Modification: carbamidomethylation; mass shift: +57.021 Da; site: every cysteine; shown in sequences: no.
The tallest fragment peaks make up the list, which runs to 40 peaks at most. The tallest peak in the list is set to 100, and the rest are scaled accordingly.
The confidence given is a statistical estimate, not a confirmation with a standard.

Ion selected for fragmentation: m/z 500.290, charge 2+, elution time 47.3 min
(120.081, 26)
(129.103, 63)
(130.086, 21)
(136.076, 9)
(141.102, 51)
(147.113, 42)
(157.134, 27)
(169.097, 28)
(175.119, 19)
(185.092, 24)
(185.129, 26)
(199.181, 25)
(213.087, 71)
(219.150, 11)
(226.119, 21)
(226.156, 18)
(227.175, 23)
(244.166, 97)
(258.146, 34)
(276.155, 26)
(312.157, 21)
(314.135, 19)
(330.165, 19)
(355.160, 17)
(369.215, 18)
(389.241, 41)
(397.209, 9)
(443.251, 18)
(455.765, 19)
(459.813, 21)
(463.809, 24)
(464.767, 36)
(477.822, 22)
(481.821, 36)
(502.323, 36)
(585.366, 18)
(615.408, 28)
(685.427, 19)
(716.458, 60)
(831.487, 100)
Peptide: APDTLLLEK
Estimated confidence: 99%
PTMs: none; Formula: C45H78N10O15; Calculated mass: 998.5648 Da; Matched intensity: 65%; Backbone bonds with an ion: 8 of 8; Neutral mass: 998.565 Da
Assignments:
y(7)	831.487
internal PD	213.087
y(1)-H2O	129.103
y(6)	716.458
a(2)	141.102
y(1)	147.113
y(3)	389.241
y(4)	502.323
y(8)++	464.767
y(2)-H2O	258.146
b(2)	169.097
y(5)	615.408
y(2)	276.155
internal LL-CO	199.181
internal PD-CO	185.092
internal LL	227.175
internal DTL-H2O	312.157
y(1)-NH3	130.086
y(8)-H2O++	455.765
internal DTL	330.165
internal PDT	314.135
internal DTLL	443.251

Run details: Sample origin: Homo sapiens. Fragmentation type: HCD.